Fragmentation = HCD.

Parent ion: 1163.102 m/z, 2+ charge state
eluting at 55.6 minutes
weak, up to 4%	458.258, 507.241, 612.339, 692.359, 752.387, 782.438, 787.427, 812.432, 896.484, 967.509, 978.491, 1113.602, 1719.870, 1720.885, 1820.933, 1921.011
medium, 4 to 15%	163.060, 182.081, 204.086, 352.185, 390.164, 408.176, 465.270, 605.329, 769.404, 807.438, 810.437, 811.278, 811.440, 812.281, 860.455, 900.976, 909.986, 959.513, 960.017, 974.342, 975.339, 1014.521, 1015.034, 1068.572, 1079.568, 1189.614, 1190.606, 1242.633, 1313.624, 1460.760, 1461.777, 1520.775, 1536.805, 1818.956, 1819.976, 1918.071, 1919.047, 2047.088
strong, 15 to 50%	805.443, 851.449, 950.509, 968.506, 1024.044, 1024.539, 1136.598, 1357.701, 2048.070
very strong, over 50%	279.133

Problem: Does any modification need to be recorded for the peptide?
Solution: No.

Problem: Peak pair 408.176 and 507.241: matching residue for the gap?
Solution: Delta = 99.065; match: valine (V) (residue mass 99.068).

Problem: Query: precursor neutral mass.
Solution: 2324.189 Da, the result of (m/z minus 1.00728) times 2.

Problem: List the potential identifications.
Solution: SKLEFSIYPAPQVSTAVVEPY
Match probability: 99%
Runners-up: none in contention

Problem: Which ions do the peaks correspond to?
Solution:
y1 +Y 182.081
y2 +P 279.133
y3 +E 408.176
y4 +V 507.241
y11 1189.614
y13 +PA 1357.701
y14 +Y 1520.775
y16 +SI 1720.885
b4 458.258
b5 +F 605.329
b6 +S 692.359
b7 +I 805.443
b8 +Y 968.506
b10 +PA 1136.598
b13 +PQV 1460.760
b16 +STA 1719.870
b16^2+ 860.455
b17 +V 1818.956
b17^2+ 909.986
b18^2+ +V 959.513
b19 +E 2047.088
b19^2+ 1024.044
y3-H2O 390.164
y12-H2O 1242.633
b7-H2O 787.427
b8-H2O 950.509
b16-H2O^2+ 851.449
b17-H2O^2+ 900.976
b19-H2O^2+ 1015.034
b18^2+ iso1 960.017
b19^2+ iso1 1024.539

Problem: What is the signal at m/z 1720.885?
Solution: m/z: 1720.885 | Ion: y16 | Description: the last 16 residues (SIYPAPQVSTAVVEPY), charge 1+

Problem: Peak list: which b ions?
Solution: b4, b5, b6, b7, b8, b10, b13, b16, b17, b18 and b19.

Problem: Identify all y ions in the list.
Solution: y1, y2, y3, y4, y11, y13, y14 and y16.

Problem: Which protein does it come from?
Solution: Tubulin alpha-1A chain (TUBA1A, Q71U36), residues 165 to 185; the same sequence is also encoded elsewhere (other genes: 3).